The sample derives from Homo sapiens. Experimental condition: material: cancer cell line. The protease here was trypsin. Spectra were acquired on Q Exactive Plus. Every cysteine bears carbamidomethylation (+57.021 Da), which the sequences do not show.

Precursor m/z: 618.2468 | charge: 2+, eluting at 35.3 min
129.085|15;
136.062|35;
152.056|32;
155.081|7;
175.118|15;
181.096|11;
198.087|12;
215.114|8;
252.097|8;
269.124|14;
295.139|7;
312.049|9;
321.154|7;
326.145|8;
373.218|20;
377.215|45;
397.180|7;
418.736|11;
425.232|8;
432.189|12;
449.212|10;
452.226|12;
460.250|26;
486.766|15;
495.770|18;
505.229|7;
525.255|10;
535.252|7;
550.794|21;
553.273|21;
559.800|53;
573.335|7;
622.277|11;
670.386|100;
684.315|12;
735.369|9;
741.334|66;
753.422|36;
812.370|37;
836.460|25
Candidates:
1) GAS(+79.97)QAGMTGYGR: 99%
Molecular formula: C46H75N16O20PS | Precursor error: -0.9 ppm | Share of listed intensity explained: 26% | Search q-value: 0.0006 | Source protein: Transgelin (TAGLN, Q01995) | Location: 184-195 | Neutral mass: 1234.479 Da | Residues whose order the peaks leave open: G1-Q4, G9-G11
Interpreted peaks: 175.118: y(1); 452.226: y(4); 553.273: y(5); 684.315: y(6); 741.334: y(7); 812.370: y(8); 215.114: y(2)-NH3; 505.229: y(10)-H3PO4 2+; 198.087: b(3)-H3PO4; 326.145: b(4)-H3PO4; 397.180: b(5)-H3PO4